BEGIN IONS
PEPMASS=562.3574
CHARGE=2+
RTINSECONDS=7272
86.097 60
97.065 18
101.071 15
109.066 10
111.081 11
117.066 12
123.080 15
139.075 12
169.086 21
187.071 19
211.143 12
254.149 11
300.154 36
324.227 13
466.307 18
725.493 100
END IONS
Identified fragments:
| m/z | ion |
|---|---|
| 86.10 | immonium L/I |
| 187.07 | b2 |
| 211.14 | PL internal |
| 300.15 | b3 |
| 324.23 | PLI internal |
| 725.49 | y7 |
ID: EGLVPLIAAIK [fairly high]
Mods: none | Elemental formula: C53H94N12O14 | Monoisotopic mass: 1122.7012 Da | Mass error: -0.9 ppm | Explained intensity: 63% | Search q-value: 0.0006 | Source protein: Carboxypeptidase (CHLRE_17g734900v5, A0A2K3CRC1) | Protein's organism: Chlamydomonas reinhardtii | Measured neutral mass: 1122.700 Da

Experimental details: Species sampled: Chlamydomonas reinhardtii. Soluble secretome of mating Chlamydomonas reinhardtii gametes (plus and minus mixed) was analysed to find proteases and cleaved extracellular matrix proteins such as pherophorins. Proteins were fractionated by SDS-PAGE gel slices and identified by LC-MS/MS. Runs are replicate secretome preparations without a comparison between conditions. Recorded for this sample: material: soluble secretome of mating gametes; extract: SDS-PAGE gel slice, tryptic digest. Proteolysis was carried out with trypsin. Instrument | Orbitrap Fusion.